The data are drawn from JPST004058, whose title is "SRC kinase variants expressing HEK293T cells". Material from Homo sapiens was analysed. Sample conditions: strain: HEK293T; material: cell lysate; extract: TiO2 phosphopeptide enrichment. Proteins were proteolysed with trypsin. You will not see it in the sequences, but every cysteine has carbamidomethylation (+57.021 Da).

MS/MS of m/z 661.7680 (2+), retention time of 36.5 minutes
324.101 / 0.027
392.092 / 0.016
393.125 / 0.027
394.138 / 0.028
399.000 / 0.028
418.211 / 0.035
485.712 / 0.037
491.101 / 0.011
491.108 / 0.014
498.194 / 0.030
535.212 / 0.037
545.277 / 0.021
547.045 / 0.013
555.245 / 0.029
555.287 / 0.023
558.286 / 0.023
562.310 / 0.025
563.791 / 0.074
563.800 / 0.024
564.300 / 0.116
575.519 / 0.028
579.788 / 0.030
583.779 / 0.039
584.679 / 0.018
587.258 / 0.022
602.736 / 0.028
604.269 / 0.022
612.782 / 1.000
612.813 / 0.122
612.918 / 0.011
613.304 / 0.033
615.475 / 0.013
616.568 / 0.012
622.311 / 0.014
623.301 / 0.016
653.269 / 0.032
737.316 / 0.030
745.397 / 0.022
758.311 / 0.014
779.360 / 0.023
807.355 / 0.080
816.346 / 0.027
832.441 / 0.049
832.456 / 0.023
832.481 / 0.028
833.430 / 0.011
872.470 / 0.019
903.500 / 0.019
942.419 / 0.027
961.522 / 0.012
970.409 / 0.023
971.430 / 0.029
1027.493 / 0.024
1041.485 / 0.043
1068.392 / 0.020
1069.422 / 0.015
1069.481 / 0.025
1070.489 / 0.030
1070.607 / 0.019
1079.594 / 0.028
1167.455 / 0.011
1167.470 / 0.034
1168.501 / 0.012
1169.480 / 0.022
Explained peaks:
mz,ion
745.397,y6
832.441,y7
324.101,b2
491.108,b3
393.125,b3-H3PO4
612.782,parent-H3PO4^2+
Likeliest peptide: RS(ph)S(ph)SRSTEPR - 0.75
Neutral mass: 1321.521 Da